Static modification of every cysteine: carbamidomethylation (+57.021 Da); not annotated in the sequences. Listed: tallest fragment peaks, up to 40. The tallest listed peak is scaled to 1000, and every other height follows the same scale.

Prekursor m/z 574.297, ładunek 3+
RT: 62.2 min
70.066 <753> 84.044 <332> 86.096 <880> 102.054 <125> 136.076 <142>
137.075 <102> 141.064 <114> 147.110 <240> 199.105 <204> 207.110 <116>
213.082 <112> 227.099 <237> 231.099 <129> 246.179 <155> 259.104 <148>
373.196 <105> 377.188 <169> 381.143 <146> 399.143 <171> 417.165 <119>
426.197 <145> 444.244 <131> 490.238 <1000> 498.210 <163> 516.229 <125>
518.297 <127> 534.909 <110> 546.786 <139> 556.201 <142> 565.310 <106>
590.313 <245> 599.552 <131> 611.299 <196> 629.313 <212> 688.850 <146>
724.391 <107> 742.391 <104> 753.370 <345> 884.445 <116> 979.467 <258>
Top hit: EGETVLLPEYGGTEVK
Chance of being right: 99%
Mods: none
Elemental formula: C76H121N17O28
Calculated monoisotopic mass: 1719.8567 Da
Bond coverage: 8 of 15
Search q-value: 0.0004
Protein: Protein groES (L484_013551, W9R2W1)
Position in protein: 62-77
Measured neutral mass: 1719.869 Da
What each peak is: 147.110 y1, 246.179 y2, 590.313 y6, 753.370 y7, 377.188 y7++, 979.467 y9, 490.238 y9++, 546.786 y10++, 417.165 b4, 516.229 b5, 629.313 b6, 742.391 b7, 399.143 b4-H2O, 498.210 b5-H2O, 611.299 b6-H2O, 724.391 b7-H2O, 102.054 a1, 231.099 int(ET), 70.066 Imm-P, 84.044 Imm-E-H2O, 86.096 Imm-L/I, 136.076 Imm-Y

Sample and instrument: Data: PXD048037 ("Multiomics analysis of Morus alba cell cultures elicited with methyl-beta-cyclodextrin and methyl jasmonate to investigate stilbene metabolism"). Organism: Morus alba. Recorded for this sample: material: suspension culture cells; extract: total protein, phenol extraction, tryptic digest. The protease used was trypsin. Acquisition details: instrument 6550 iFunnel Q-TOF LC/MS, fragmentation CID.